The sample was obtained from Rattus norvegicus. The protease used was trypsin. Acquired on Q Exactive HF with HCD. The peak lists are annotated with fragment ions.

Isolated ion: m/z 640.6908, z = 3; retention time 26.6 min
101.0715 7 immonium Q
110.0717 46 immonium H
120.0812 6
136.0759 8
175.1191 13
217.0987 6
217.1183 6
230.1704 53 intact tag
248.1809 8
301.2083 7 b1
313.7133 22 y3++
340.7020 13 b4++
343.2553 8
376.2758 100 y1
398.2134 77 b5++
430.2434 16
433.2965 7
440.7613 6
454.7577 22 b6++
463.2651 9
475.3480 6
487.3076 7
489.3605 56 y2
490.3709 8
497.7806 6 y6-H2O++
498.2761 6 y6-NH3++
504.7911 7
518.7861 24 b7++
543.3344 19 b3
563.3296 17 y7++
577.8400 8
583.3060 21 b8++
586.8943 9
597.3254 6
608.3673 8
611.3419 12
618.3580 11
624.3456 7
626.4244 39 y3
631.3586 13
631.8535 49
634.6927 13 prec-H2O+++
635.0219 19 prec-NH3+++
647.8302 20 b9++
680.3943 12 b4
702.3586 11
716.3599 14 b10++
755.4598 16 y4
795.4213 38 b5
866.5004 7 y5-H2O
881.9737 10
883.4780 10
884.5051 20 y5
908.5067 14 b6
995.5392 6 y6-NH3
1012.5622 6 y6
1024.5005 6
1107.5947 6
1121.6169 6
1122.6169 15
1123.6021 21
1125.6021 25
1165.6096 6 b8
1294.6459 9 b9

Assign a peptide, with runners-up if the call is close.
  [TMT6plex]-AEIHDLQEEHIK[TMT6plex] - 99%

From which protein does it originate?
Kinesin-like protein (Kif3b, A0ABK0LAF7), residues 553 to 564.